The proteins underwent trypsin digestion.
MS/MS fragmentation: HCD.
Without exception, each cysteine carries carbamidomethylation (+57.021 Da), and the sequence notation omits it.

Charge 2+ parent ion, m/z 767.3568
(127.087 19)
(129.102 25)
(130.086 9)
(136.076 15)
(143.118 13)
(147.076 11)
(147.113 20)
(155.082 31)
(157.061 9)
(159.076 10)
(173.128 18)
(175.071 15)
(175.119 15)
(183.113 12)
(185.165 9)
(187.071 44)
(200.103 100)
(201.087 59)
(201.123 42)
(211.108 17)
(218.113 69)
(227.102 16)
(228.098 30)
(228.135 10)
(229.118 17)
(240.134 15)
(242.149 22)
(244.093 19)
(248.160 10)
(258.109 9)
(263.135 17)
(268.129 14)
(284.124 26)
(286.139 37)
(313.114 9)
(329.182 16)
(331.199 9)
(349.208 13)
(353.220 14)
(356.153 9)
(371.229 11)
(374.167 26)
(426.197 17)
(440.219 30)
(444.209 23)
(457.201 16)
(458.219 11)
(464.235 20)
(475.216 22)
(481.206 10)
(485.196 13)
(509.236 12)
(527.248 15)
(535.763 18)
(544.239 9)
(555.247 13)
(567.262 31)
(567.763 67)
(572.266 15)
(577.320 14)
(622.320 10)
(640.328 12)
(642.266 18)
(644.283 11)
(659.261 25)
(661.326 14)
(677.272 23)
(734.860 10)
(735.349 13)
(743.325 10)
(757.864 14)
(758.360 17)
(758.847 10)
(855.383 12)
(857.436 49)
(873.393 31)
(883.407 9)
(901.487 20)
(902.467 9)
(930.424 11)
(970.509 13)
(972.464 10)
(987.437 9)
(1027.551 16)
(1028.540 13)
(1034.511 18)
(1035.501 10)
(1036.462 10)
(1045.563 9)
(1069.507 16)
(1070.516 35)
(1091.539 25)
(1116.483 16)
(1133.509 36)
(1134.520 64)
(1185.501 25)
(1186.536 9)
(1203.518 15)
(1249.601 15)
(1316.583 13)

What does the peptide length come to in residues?
Length: 16 residues.

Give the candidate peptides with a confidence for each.
SSAQTSDPVGGESLQA [firm]

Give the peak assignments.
[(147.076, "a2"), (157.061, "b2-H2O"), (175.071, "b2"), (200.103, "y2-H2O"), (201.087, "y2-NH3"), (218.113, "y2"), (228.098, "b3-H2O"), (244.093, "internal-GGE"), (329.182, "internal-SLQ"), (331.199, "y3"), (356.153, "b4-H2O"), (374.167, "b4"), (457.201, "b5-H2O"), (475.216, "b5"), (527.248, "internal-PVGGES"), (544.239, "b6-H2O"), (644.283, "y7-NH3"), (659.261, "b7-H2O"), (677.272, "b7"), (758.360, "p-H2O++"), (758.847, "p-NH3++"), (855.383, "b9-H2O"), (857.436, "y9"), (873.393, "b9"), (930.424, "b10"), (972.464, "y10"), (987.437, "b11"), (1116.483, "b12"), (1185.501, "b13-H2O"), (1203.518, "b13"), (1316.583, "b14")]

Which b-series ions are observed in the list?
b2, b4, b5, b7, b9, b10, b11, b12, b13 and b14.

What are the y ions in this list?
y2, y3, y9 and y10.

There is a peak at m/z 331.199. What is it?
m/z 331.199 is assigned as y3, that is, the last 3 residues (LQA), charge 1+.

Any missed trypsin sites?
Zero.